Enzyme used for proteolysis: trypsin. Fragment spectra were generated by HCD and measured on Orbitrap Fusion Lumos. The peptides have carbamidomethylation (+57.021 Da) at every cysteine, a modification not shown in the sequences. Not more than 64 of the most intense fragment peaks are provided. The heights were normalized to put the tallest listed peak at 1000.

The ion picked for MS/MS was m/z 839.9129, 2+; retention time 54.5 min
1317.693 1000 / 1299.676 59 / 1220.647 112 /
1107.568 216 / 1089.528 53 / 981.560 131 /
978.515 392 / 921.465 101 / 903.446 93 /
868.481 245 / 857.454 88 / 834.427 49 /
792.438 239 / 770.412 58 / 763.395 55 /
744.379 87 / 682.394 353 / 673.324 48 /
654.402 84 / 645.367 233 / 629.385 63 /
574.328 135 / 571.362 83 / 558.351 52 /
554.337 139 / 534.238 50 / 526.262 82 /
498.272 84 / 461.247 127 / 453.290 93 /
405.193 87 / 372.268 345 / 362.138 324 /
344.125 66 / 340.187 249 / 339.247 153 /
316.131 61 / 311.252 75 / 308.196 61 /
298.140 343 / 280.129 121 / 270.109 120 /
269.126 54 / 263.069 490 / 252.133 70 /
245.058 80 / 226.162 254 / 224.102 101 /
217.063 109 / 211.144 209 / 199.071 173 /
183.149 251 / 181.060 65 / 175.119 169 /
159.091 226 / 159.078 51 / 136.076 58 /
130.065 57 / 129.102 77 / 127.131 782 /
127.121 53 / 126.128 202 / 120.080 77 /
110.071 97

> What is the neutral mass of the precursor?
Result 1677.811 Da; calc: (m/z − 1.00728) × 2.

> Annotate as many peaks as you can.
175.12 (y1 +R); 461.25 (y5); 574.33 (y6 +L); 645.37 (y7 +A); 792.44 (y8 +F); 978.52 (y9 +W); 1220.65 (y11 +LE); 1317.69 (y12 +P); 263.07 (b2 +M[Oxidation]D); 362.14 (b3 +V); 1299.68 (y12-H2O); 199.07 (b2-CH4SO); 245.06 (b2-H2O); 298.14 (b3-CH4SO); 344.13 (b3-H2O); 340.19 (int. PLE); 405.19 (int. WFA); 526.26 (int. PLEW); 534.24 (int. EWFA); 120.08 (imm(F)); 159.09 (imm(W))

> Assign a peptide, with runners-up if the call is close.
M[Oxidation]DVPLEWFALSAGAR
Certainty: confident, 99%
Other possibilities: n/a

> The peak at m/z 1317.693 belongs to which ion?
For m/z 1317.693, the assignment is y12: the last 12 residues (PLEWFALSAGAR), charge 1+.